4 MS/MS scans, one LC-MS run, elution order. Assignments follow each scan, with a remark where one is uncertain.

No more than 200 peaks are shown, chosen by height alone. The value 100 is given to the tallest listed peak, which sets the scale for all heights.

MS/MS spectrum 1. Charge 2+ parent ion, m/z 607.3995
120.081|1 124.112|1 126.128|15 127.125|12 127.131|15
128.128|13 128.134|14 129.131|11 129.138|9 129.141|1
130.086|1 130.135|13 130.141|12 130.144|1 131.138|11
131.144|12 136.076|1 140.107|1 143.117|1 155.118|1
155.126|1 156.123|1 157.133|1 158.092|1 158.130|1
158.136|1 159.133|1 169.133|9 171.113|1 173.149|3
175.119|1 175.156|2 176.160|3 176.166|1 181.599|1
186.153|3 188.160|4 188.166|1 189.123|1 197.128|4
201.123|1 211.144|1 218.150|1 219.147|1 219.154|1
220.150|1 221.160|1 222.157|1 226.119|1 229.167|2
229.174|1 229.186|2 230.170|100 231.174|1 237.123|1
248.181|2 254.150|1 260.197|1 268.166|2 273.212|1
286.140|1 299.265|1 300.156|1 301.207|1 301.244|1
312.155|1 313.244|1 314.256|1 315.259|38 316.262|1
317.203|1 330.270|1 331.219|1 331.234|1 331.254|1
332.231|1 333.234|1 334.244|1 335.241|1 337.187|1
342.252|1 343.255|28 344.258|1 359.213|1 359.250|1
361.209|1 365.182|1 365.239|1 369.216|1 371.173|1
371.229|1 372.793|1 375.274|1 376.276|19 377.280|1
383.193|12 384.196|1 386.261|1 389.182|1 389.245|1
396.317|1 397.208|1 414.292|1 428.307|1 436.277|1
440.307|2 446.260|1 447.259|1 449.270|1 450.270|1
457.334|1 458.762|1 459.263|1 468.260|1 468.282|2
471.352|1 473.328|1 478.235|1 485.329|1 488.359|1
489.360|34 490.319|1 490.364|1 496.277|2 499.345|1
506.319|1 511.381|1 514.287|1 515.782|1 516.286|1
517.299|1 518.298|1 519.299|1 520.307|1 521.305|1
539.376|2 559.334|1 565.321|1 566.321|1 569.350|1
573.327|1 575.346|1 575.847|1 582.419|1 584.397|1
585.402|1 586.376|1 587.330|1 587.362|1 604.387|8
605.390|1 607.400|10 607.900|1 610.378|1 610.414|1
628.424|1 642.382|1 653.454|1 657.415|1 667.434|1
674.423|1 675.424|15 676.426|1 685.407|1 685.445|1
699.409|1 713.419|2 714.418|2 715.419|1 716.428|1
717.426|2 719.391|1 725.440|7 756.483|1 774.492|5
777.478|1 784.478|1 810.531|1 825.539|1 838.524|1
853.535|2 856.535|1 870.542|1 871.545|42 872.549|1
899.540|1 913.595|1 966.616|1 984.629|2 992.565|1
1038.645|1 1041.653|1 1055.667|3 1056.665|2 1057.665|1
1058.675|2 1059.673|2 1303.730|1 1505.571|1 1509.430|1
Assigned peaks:
| m/z | ion |
|---|---|
| 376.276 | y1 |
| 489.360 | y2 |
| 604.387 | y3 |
| 675.424 | y4 |
| 774.492 | y5 |
| 871.545 | y6 |
| 436.277 | y6++ |
| 343.255 | b1 |
| 440.307 | b2 |
| 539.376 | b3 |
| 610.414 | b4 |
| 725.440 | b5 |
| 838.524 | b6 |
| 359.250 | y1-NH3 |
| 471.352 | y2-H2O |
| 586.376 | y3-H2O |
| 587.362 | y3-NH3 |
| 657.415 | y4-H2O |
| 756.483 | y5-H2O |
| 853.535 | y6-H2O |
| 315.259 | a1 |
| 511.381 | a3 |
| 582.419 | a4 |
| 810.531 | a6 |
| 607.400 | p++ |
| 143.117 | internal VA-CO |
| 169.133 | internal PV-CO |
| 171.113 | internal VA |
| 197.128 | internal PV |
| 268.166 | internal PVA |
| 286.140 | internal VAD |
| 300.156 | internal ADI |
| 383.193 | internal PVAD |
| 496.277 | internal PVADI |
| 230.170 | tag ion |
| 126.128 | reporter |
| 127.125 | reporter |
| 127.131 | reporter |
| 128.128 | reporter |
| 128.134 | reporter |
| 129.131 | reporter |
| 129.138 | reporter |
| 129.141 | reporter |
| 130.135 | reporter |
| 130.141 | reporter |
| 130.144 | reporter |
| 131.138 | reporter |
| 131.144 | reporter |
| 231.174 | tag ion 13C |
| 316.262 | a1 13C |
| 344.258 | b1 13C |
| 377.280 | y1 13C |
| 384.196 | internal PVAD 13C |
| 490.364 | y2 13C |
| 605.390 | y3 13C |
| 607.900 | p++ 13C |
| 676.426 | y4 13C |
| 872.549 | y6 13C |
Leading candidate: [TMT6plex]-LPVADIK[TMT6plex] [uncertain]; alternatively [TMT6plex]-IPVADIK[TMT6plex] [uncertain]
Mass alone cannot separate the I and L versions.

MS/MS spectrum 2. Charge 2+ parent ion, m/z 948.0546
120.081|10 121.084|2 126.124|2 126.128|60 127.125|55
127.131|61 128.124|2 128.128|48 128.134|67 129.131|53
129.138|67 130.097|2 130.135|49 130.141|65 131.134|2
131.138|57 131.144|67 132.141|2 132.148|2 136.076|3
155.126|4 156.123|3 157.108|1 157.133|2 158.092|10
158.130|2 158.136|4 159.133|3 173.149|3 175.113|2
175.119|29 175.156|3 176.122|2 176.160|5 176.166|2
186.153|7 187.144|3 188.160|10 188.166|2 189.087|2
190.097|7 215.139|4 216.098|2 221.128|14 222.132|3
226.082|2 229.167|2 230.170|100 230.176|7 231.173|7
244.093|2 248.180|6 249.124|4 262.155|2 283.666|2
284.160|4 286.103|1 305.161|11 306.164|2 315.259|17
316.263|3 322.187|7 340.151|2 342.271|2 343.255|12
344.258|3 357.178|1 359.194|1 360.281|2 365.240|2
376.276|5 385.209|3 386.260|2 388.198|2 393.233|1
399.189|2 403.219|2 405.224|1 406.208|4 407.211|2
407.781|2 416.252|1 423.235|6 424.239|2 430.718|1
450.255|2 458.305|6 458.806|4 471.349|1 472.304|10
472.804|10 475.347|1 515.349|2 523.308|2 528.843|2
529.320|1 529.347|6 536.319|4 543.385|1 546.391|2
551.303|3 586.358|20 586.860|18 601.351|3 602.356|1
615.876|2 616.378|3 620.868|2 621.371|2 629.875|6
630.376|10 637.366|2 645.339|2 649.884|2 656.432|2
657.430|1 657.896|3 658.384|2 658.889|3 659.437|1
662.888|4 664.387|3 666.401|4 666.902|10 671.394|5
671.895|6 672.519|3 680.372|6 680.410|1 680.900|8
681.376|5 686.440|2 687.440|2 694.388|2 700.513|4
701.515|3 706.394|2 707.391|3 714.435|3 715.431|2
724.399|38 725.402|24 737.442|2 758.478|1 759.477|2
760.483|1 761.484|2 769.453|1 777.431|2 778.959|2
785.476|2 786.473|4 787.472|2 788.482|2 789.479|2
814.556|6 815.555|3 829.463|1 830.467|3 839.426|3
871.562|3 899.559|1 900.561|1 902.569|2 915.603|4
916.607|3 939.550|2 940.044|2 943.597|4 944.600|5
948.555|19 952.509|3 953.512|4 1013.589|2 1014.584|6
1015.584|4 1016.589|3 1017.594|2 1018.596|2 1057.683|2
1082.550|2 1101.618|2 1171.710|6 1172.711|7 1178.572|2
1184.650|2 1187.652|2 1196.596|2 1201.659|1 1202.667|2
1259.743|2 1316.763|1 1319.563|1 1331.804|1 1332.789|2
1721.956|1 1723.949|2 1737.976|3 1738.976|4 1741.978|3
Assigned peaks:
| m/z | ion |
|---|---|
| 175.119 | y1 |
| 322.187 | y2 |
| 423.235 | y3 |
| 536.319 | y4 |
| 637.366 | y5 |
| 724.399 | y6 |
| 839.426 | y7 |
| 952.509 | y8 |
| 343.255 | b1 |
| 700.513 | b2 |
| 814.556 | b3 |
| 943.597 | b4 |
| 1171.710 | b6 |
| 586.358 | b6++ |
| 629.875 | b7++ |
| 157.108 | y1-H2O |
| 158.092 | y1-NH3 |
| 305.161 | y2-NH3 |
| 405.224 | y3-H2O |
| 406.208 | y3-NH3 |
| 706.394 | y6-H2O |
| 1178.572 | y10-NH3 |
| 620.868 | b7-H2O++ |
| 671.394 | b8-H2O++ |
| 315.259 | a1 |
| 672.519 | a2 |
| 915.603 | a4 |
| 357.178 | internal NEI |
| 403.219 | internal STLT |
| 601.351 | internal K[TMT6plex]NE |
| 714.435 | internal K[TMT6plex]NEI |
| 120.081 | imm. F |
| 230.170 | tag ion |
| 126.124 | reporter |
| 126.128 | reporter |
| 127.125 | reporter |
| 127.131 | reporter |
| 128.124 | reporter |
| 128.128 | reporter |
| 128.134 | reporter |
| 129.131 | reporter |
| 129.138 | reporter |
| 130.135 | reporter |
| 130.141 | reporter |
| 131.134 | reporter |
| 131.138 | reporter |
| 131.144 | reporter |
| 121.084 | imm. F 13C |
| 132.141 | reporter 13C |
| 132.148 | reporter 13C |
| 176.122 | y1 13C |
| 231.173 | tag ion 13C |
| 306.164 | y2-NH3 13C |
| 316.263 | a1 13C |
| 344.258 | b1 13C |
| 407.211 | y3-NH3 13C |
| 424.239 | y3 13C |
| 586.860 | b6++ 13C |
| 602.356 | internal K[TMT6plex]NE 13C |
| 621.371 | b7-H2O++ 13C |
| 671.895 | b8-H2O++ 13C |
| 701.515 | b2 13C |
| 725.402 | y6 13C |
| 815.555 | b3 13C |
| 916.607 | a4 13C |
| 1172.711 | b6 13C |
Leading candidate: [TMT6plex]-IK[TMT6plex]NEIDSTLTFR [secure]
Elemental formula: C79[13C]8H145N19[15N]2O25
Calculated monoisotopic mass: 1894.0930 Da
Mass error: +0.9 ppm
Share of listed intensity explained: 73%
Bond coverage: 11 of 11
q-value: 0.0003

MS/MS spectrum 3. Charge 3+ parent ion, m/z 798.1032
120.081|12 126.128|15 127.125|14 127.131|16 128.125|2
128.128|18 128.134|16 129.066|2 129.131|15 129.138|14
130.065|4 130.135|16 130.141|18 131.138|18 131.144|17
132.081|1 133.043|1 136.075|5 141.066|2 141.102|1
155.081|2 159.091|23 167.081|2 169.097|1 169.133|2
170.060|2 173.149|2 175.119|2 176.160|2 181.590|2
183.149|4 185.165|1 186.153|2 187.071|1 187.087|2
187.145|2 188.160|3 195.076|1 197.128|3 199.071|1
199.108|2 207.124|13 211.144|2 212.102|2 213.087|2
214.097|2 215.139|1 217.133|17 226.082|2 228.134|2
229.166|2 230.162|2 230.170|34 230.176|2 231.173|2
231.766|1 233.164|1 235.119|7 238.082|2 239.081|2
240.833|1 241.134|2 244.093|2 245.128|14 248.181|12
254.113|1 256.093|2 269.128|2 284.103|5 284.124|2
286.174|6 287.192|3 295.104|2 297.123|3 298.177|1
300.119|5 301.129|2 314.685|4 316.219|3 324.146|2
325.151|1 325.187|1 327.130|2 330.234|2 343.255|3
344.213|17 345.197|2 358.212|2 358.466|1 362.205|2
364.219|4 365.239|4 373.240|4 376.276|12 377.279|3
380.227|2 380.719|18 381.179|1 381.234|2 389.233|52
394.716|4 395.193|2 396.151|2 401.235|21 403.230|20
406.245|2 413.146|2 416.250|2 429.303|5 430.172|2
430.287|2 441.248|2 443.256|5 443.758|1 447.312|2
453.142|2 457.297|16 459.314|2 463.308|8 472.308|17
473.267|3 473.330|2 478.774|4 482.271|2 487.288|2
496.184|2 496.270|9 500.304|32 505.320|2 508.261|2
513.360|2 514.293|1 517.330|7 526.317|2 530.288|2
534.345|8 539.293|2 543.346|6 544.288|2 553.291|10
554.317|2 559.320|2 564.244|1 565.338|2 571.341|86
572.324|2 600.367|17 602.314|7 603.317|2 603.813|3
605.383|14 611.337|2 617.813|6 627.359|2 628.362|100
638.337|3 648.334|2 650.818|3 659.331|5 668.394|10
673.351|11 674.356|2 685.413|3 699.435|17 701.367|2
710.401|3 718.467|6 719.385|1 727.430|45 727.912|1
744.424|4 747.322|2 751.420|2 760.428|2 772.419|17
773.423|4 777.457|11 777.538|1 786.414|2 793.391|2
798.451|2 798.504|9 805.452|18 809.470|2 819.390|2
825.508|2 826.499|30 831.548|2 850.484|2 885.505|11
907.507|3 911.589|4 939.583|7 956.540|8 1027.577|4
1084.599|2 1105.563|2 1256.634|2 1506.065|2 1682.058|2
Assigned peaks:
| m/z | ion |
|---|---|
| 376.276 | y1 |
| 463.308 | y2 |
| 534.345 | y3 |
| 605.383 | y4 |
| 718.467 | y5 |
| 831.548 | y6 |
| 416.250 | b1 |
| 487.288 | b2 |
| 602.314 | b3 |
| 673.351 | b4 |
| 772.419 | b5 |
| 885.505 | b6 |
| 956.540 | b7 |
| 1027.577 | b8 |
| 1084.599 | b9 |
| 744.424 | a5 |
| 159.091 | imm. W |
| 230.170 | tag ion |
| 126.128 | reporter |
| 127.125 | reporter |
| 127.131 | reporter |
| 128.125 | reporter |
| 128.128 | reporter |
| 128.134 | reporter |
| 129.131 | reporter |
| 129.138 | reporter |
| 130.135 | reporter |
| 130.141 | reporter |
| 131.138 | reporter |
| 131.144 | reporter |
| 231.173 | tag ion 13C |
| 377.279 | y1 13C |
| 603.317 | b3 13C |
| 674.356 | b4 13C |
| 773.423 | b5 13C |
Leading candidate: [TMT6plex]-WADAVIAAGGDGTM[Oxidation]LLAASK[TMT6plex] [probable]
Elemental formula: C100[13C]8H176N24[15N]2O32S
Calculated monoisotopic mass: 2391.2874 Da
Mass error: +0.2 ppm
Share of listed intensity explained: 28%
Bond coverage: 15 of 19
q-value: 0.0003
Source protein: NAD kinase 2, mitochondrial (Nadk2, Q1HCL7)
Organism: Rattus norvegicus

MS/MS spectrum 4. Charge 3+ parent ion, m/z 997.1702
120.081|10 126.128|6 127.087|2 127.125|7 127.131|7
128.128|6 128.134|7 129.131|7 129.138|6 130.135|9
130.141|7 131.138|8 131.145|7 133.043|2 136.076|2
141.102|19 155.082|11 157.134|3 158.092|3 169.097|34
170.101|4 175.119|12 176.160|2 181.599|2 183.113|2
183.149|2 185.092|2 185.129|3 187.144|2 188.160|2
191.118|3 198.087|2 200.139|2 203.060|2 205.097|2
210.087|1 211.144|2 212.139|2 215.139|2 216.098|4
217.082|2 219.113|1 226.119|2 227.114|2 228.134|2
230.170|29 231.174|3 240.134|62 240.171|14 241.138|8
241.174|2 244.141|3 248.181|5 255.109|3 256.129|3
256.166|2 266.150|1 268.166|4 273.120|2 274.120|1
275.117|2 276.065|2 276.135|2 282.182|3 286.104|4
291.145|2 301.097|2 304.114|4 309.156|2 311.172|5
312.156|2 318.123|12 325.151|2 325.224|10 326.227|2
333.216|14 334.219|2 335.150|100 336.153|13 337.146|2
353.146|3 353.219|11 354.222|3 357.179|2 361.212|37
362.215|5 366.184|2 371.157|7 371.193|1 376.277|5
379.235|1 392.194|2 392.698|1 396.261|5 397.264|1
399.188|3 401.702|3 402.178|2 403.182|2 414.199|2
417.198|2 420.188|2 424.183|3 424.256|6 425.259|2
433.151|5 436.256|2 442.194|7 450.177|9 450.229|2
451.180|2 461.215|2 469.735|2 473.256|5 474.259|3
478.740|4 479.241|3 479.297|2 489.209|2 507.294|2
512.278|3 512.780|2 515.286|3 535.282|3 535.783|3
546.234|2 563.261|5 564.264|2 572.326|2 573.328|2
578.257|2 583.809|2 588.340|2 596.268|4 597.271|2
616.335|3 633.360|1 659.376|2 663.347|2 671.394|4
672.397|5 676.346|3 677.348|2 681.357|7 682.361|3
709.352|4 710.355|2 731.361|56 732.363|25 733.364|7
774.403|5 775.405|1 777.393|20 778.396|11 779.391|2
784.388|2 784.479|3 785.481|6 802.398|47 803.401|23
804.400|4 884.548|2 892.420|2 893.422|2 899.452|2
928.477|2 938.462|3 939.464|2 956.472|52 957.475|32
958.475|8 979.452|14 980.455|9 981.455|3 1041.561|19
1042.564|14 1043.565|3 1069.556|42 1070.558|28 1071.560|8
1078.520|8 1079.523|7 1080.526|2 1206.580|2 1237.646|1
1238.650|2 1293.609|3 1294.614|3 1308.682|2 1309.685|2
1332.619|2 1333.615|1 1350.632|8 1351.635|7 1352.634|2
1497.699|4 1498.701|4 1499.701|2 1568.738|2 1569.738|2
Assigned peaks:
| m/z | ion |
|---|---|
| 175.119 | y1 |
| 335.150 | y2 |
| 450.177 | y3 |
| 563.261 | y4 |
| 676.346 | y5 |
| 777.393 | y6 |
| 892.420 | y7 |
| 979.452 | y8 |
| 1078.520 | y9 |
| 1206.580 | y10 |
| 1293.609 | y11 |
| 1350.632 | y12 |
| 1497.699 | y13 |
| 1568.738 | y14 |
| 361.212 | b1 |
| 515.286 | b3 |
| 616.335 | b4 |
| 731.361 | b5 |
| 802.398 | b6 |
| 899.452 | b7 |
| 956.472 | b8 |
| 1069.556 | b9 |
| 1237.646 | b11 |
| 1308.682 | b12 |
| 158.092 | y1-NH3 |
| 318.123 | y2-NH3 |
| 433.151 | y3-NH3 |
| 217.082 | y3-NH3++ |
| 546.234 | y4-NH3 |
| 1332.619 | y12-H2O |
| 784.388 | b6-H2O |
| 938.462 | b8-H2O |
| 333.216 | a1 |
| 588.340 | a4 |
| 774.403 | a6 |
| 928.477 | a8 |
| 1041.561 | a9 |
| 127.087 | internal PG-CO |
| 141.102 | internal AP-CO |
| 155.082 | internal PG |
| 157.134 | internal AL-CO |
| 169.097 | internal AP |
| 183.149 | internal IP-CO |
| 185.129 | internal AL |
| 187.144 | internal TL-CO |
| 191.118 | internal AF-CO |
| 198.087 | internal SQ-H2O |
| 200.139 | internal QV-CO |
| 205.097 | internal FG |
| 211.144 | internal IP |
| 215.139 | internal TL |
| 216.098 | internal SQ |
| 219.113 | internal AF |
| 226.119 | internal APG |
| 228.134 | internal QV |
| 240.134 | internal PAA |
| 255.109 | internal GSQ-H2O |
| 256.129 | internal PGT |
| 256.166 | internal AAL |
| 268.166 | internal PGI |
| 273.120 | internal GSQ |
| 276.065 | internal DC[Carbamidomethyl] |
| 276.135 | internal AFG |
| 282.182 | internal IPA |
| 286.104 | internal SDT-H2O |
| 304.114 | internal SDT |
| 353.219 | internal IPAA |
| 371.157 | internal PGTD |
| 403.182 | internal VSDT |
| 417.198 | internal SDTL |
| 420.188 | internal FGSQ |
| 424.256 | internal PAALA |
| 436.256 | internal PGIPA |
| 442.194 | internal PGTDA |
| 507.294 | internal PGIPAA |
| 120.081 | imm. F |
| 133.043 | imm. C(cam) |
| 230.170 | tag ion |
| 126.128 | reporter |
| 127.125 | reporter |
| 127.131 | reporter |
| 128.128 | reporter |
| 128.134 | reporter |
| 129.131 | reporter |
| 129.138 | reporter |
| 130.135 | reporter |
| 130.141 | reporter |
| 131.138 | reporter |
| 131.145 | reporter |
| 170.101 | internal AP 13C |
| 231.174 | tag ion 13C |
| 241.138 | internal PAA 13C |
| 334.219 | a1 13C |
| 336.153 | y2 13C |
| 354.222 | internal IPAA 13C |
| 362.215 | b1 13C |
| 425.259 | internal PAALA 13C |
| 451.180 | y3 13C |
| 564.264 | y4 13C |
| 677.348 | y5 13C |
| 732.363 | b5 13C |
| 733.364 | b5 13C2 |
| 775.405 | a6 13C |
| 778.396 | y6 13C |
| 803.401 | b6 13C |
| 804.400 | b6 13C2 |
| 893.422 | y7 13C |
| 939.464 | b8-H2O 13C |
| 957.475 | b8 13C |
| 958.475 | b8 13C2 |
| 980.455 | y8 13C |
| 981.455 | y8 13C2 |
| 1042.564 | a9 13C |
| 1043.565 | a9 13C2 |
| 1070.558 | b9 13C |
| 1071.560 | b9 13C2 |
| 1079.523 | y9 13C |
| 1080.526 | y9 13C2 |
| 1238.650 | b11 13C |
| 1294.614 | y11 13C |
| 1309.685 | b12 13C |
| 1333.615 | y12-H2O 13C |
| 1351.635 | y12 13C |
| 1352.634 | y12 13C2 |
| 1498.701 | y13 13C |
| 1499.701 | y13 13C2 |
| 1569.738 | y14 13C |
Leading candidate: [TMT6plex]-MPGTDAPGIPAALAFGSQVSDTLLDC[Carbamidomethyl]R [secure]
Elemental formula: C126[13C]4H210N33[15N]O42S2
Calculated monoisotopic mass: 2988.4888 Da
Mass error: -0.0 ppm
Share of listed intensity explained: 85%
Bond coverage: 24 of 26
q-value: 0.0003

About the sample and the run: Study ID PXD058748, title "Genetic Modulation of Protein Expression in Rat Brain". Source organism: Rattus norvegicus. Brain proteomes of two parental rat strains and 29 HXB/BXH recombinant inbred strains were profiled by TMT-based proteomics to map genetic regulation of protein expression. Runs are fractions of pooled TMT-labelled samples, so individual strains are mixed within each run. Experimental condition: material: whole brain. Digestion of the proteins employed trypsin. MS2 spectra: HCD, acquired on Orbitrap Fusion.